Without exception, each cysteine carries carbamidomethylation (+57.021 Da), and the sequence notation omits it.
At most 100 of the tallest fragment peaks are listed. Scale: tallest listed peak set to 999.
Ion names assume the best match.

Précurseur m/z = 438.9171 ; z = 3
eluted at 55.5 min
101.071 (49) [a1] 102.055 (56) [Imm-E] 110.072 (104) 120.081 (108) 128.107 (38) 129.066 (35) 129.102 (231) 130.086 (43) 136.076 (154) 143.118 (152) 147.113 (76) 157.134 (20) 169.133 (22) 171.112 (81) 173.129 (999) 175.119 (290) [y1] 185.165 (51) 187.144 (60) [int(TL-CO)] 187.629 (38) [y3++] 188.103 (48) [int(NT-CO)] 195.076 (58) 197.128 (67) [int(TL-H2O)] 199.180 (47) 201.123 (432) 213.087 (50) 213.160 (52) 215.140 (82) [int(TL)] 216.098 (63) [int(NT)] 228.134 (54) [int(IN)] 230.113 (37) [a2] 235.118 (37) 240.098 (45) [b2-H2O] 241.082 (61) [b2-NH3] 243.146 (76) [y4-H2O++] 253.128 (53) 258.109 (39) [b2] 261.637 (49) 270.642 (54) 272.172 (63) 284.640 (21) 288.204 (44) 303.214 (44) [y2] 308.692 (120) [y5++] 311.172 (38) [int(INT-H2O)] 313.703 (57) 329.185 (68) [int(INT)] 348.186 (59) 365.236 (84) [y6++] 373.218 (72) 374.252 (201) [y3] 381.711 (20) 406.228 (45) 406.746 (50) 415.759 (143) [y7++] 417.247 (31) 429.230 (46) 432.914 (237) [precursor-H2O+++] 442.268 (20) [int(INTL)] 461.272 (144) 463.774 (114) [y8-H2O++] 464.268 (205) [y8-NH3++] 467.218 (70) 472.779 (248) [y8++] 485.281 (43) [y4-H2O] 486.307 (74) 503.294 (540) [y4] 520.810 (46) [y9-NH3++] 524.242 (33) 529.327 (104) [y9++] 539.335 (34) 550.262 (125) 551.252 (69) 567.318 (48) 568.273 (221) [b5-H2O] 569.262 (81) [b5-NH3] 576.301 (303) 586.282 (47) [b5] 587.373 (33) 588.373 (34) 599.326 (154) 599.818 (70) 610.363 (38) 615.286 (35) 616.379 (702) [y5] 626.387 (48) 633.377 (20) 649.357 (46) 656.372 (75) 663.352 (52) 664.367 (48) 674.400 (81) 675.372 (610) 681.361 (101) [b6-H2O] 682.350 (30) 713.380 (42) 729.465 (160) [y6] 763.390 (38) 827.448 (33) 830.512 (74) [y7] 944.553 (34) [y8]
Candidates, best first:
1) QEINTLLEAKR (confident)
Modifications: none
Calculated monoisotopic mass: 1313.7303 Da
Source protein: Rho-associated protein kinase 1 (ROCK1, Q13464)
Location: 809-819
Taxon: Homo sapiens
Neutral mass: 1313.729 Da
Residues the ladder does not order: Q1-E2

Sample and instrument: Species of origin: Homo sapiens. BT-474 cell lysates digested; full proteome fractionated by hydrophilic strong anion exchange (24 fractions) and phosphopeptides enriched and fractionated (4 fractions); LC-MS/MS on a Q Exactive. The sample: material: cultured breast cancer cells. Digestion: trypsin. MS/MS fragmentation: HCD.